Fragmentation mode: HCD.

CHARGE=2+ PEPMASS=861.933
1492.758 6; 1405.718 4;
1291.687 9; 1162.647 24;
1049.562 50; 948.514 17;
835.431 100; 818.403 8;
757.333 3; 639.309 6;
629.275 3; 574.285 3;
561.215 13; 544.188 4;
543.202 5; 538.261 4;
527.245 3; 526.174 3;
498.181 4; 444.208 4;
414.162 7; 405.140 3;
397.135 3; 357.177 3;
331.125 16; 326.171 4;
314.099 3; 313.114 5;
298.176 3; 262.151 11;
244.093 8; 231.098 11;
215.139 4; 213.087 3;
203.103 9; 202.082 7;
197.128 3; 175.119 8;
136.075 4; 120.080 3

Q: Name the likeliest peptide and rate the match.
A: TQ[Deamidated]SNEITIPVTFESR, 99%

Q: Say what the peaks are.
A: 835.431 -> y7 | 1049.562 -> y9 | 1162.647 -> y10 | 948.514 -> y8 | 331.125 -> internal Q[Deamidated]SN | 561.215 -> b5 | 231.098 -> b2 | 262.151 -> y2 | 1291.687 -> y11 | 203.103 -> a2 | 175.119 -> y1 | 818.403 -> y7-NH3 | 244.093 -> internal NE | 414.162 -> b4-H2O | 202.082 -> internal SN | 639.309 -> y5 | 1492.758 -> y13 | 313.114 -> internal Q[Deamidated]SN-H2O | 543.202 -> b5-H2O | 444.208 -> internal SNEI | 538.261 -> y4 | 215.139 -> internal IT | 544.188 -> b5-NH3 | 213.087 -> b2-H2O | 757.333 -> b7-H2O | 574.285 -> internal PVTFE | 197.128 -> internal PV | 357.177 -> internal NEI | 120.080 -> Imm-F | 298.176 -> internal PVT

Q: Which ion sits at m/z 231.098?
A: m/z 231.098 is identified as b2, representing the first 2 residues (TQ), charge 1+.

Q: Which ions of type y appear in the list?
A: y1, y2, y4, y5, y7, y8, y9, y10, y11 and y13.

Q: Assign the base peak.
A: The ion at m/z 835.431 is y7, corresponding to the last 7 residues (PVTFESR), charge 1+.

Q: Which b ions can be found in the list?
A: b2 and b5.